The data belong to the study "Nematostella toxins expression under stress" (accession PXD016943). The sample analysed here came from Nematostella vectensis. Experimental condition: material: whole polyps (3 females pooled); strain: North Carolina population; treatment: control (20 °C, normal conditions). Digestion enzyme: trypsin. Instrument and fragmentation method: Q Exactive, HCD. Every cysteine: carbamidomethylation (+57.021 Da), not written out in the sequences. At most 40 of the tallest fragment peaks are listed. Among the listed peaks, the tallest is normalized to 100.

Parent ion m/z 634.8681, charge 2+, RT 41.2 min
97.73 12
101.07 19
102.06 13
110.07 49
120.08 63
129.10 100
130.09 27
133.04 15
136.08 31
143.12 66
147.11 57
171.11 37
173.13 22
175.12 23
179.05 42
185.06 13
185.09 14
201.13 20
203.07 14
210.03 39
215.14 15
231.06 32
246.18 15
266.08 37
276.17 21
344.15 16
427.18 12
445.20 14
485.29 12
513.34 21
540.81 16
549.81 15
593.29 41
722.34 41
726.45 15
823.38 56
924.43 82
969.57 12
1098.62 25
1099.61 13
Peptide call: AVEDKNVGPLVK
ID confidence: 0.99
Modified residues: none; Chemical formula: C56H97N15O18; Mass error: +6.3 ppm; Explained intensity: 38%; Taxon: Nematostella vectensis; Precursor neutral mass: 1267.722 Da; Order taken from the database: A1-V2, D4-K5, N6-V7, G8-L10
What each peak is: 147.11 y1, 246.18 y2, 513.34 y5, 726.45 y7, 969.57 y9, 485.29 y9 2+, 1098.62 y10, 549.81 y10 2+, 171.11 b2, 129.10 y1-H2O, 130.09 y1-NH3, 540.81 y10-H2O 2+, 143.12 a2, 344.15 int. VED, 102.06 immonium E